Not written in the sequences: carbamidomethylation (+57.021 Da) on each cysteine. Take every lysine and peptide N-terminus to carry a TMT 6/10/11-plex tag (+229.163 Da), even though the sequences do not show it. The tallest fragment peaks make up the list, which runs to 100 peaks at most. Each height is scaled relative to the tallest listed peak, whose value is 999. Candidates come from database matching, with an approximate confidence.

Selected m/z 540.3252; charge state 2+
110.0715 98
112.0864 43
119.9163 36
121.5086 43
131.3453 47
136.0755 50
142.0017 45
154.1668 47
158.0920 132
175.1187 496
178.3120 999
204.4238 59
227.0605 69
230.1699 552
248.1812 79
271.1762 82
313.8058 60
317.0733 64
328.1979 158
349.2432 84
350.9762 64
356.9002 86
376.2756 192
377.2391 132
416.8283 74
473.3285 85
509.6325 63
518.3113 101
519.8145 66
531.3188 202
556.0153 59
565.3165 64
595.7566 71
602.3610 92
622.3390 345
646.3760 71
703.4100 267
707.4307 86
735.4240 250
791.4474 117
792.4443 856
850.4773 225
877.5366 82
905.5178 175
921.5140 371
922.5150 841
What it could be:
  FTSGLGIR - high, 99%
Theoretical neutral mass: 1078.6338 Da
Share of listed intensity explained: 46%
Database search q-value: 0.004
Observed mass: 1078.636 Da
Explained peaks: 175.1187 y1, 602.3610 y6, 703.4100 y7, 377.2391 b1, 565.3165 b3, 622.3390 b4, 735.4240 b5, 792.4443 b6, 158.0920 y1-NH3, 271.1762 y2-NH3, 328.1979 y3-NH3, 349.2432 a1, 707.4307 a5, 531.3188 p-H2O(2+), 112.0864 imm. R-NH3, 230.1699 cleaved tag

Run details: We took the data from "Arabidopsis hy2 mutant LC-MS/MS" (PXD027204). This sample is of Arabidopsis thaliana origin. Sample details: strain: Col-4; material: seedlings; genotype: wild type; medium: half-strength Murashige and Skoog, 1% sucrose, agar; fraction: 5. The digest was prepared with trypsin. The fragmentation method was HCD, and the measurements were made on Orbitrap Fusion Lumos.